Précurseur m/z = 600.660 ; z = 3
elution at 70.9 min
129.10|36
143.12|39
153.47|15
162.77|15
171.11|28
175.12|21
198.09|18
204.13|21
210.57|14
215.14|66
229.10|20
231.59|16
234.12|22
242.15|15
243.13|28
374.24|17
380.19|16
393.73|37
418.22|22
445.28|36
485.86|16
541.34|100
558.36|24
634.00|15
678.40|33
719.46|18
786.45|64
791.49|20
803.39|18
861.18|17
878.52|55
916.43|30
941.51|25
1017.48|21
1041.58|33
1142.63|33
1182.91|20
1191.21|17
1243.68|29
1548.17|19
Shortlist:
  LEGTGVTTYSLHPGVIR: 99%
Mods: none | Elemental formula: C80H130N22O25 | Monoisotopic mass: 1798.9577 Da | Explained intensity: 38% | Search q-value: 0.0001 | From protein: Si:ch211-107o10.3 (si:ch211-107o10.3, A0A671WFZ3) | Position in protein: 228-244 | Species: Sparus aurata | Precursor neutral mass: 1798.958 Da | Order not shown by the fragments: L1-E2, G3-V6, P13-I16
Fragment assignments: y1 at 175.12 | a2 at 215.14 | b2 at 243.13 | y5 at 541.34 | y6 at 678.40 | y7 at 791.49 | y8 at 878.52 | y9 at 1041.58 | y10 at 1142.63 | y11 at 1243.68
Likely also present: NFRPGTENTPMIAGLGK, charge 3, m/z 601.65; its peaks: y2 at 204.13 | y4 at 374.24 | b3 at 418.22 | y5 at 445.28 | y6 at 558.36 | y8 at 786.45 | b8 at 916.43 | b9 at 1017.48

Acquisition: The biological source of the sample is Sparus aurata. Recorded for this sample: material: liver; trial: net handling; time: 45 days. Proteolytic enzyme: trypsin. Run on Q Exactive.